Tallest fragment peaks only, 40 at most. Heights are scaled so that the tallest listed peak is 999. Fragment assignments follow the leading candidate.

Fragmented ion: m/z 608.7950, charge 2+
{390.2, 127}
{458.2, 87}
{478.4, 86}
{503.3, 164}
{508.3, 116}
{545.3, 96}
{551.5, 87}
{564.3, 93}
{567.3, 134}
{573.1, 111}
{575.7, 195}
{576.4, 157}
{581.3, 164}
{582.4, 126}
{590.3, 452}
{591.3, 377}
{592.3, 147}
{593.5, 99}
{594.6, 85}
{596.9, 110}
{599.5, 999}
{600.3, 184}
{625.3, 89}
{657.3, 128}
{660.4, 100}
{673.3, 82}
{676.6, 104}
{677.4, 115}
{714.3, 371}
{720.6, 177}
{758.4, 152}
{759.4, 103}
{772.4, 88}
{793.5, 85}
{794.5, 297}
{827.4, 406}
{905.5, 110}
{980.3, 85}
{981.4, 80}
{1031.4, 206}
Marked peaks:
* 567.3 = y4
* 714.3 = y5 +F
* 827.4 = y6 +I
* 1031.4 = y8 +GF
* 503.3 = b5
* 390.2 = b4 or y3-NH3
* 599.5 = p-H2O++
Leading candidate: NAGFIFC(cam)PYK (prob. 0.99)
Modifications: carbamidomethylation on C7; Chemical formula: C58H81N13O14S; Precursor mass error: +0.6 ppm; Backbone bonds with an ion: 4 of 9; Neutral mass: 1215.575 Da

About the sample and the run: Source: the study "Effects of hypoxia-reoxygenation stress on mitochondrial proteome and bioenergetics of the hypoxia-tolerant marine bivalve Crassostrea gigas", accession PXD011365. The biological material was derived from Magallana gigas. Sample conditions: material: gill mitochondria; extract: phosphoprotein-enriched mitochondrial proteins. Protein cleavage by trypsin. Low-resolution MS/MS; allow 0.5 m/z on fragment masses.